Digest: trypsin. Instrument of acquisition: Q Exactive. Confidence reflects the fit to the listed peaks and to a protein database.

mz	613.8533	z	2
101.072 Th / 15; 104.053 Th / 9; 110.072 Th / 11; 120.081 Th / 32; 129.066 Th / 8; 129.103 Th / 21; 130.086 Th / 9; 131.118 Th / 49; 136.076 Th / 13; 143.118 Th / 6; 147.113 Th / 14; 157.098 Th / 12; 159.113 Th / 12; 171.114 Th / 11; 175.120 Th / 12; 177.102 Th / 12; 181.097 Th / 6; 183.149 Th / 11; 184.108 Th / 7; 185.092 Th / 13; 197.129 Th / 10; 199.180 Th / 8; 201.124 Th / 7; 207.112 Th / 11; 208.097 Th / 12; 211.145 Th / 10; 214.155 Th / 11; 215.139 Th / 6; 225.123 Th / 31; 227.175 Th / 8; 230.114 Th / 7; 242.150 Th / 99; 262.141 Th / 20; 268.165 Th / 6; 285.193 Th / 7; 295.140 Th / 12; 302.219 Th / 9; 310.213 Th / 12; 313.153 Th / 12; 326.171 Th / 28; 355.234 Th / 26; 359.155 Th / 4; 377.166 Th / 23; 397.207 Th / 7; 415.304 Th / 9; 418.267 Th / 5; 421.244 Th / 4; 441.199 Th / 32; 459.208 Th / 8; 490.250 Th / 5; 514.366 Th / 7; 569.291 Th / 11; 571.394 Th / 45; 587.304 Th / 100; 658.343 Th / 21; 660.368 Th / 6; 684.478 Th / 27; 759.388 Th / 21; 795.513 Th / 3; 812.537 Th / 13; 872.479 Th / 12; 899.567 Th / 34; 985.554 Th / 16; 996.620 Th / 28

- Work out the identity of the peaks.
  147.113 is y1+, 262.141 is y2+, 377.166 is y3+, 490.250 is y4+, 587.304 is y5+, 658.343 is y6+, 759.388 is y7+, 872.479 is y8+, 985.554 is y9+, 242.150 is b2+, 355.234 is b3+, 129.103 is y1-H2O+, 130.086 is y1-NH3+, 359.155 is y3-H2O+, 569.291 is y5-H2O+, 225.123 is b2-NH3+, 214.155 is a2+, 326.171 is internal PLD, 397.207 is internal APLD, 441.199 is internal PLDD, 101.072 is Imm-Q

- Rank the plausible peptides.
  * LQLLTAPLDDK - 99%

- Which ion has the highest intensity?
  For m/z 587.304, the assignment is y5+: the last 5 residues (PLDDK), charge 1+.

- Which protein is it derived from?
  Branched-chain-amino-acid aminotransferase (NCU04292, Q1K779), residues 296 to 306.

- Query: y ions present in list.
  y1, y2, y3, y4, y5, y6, y7, y8 and y9.

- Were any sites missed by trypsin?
  None were missed.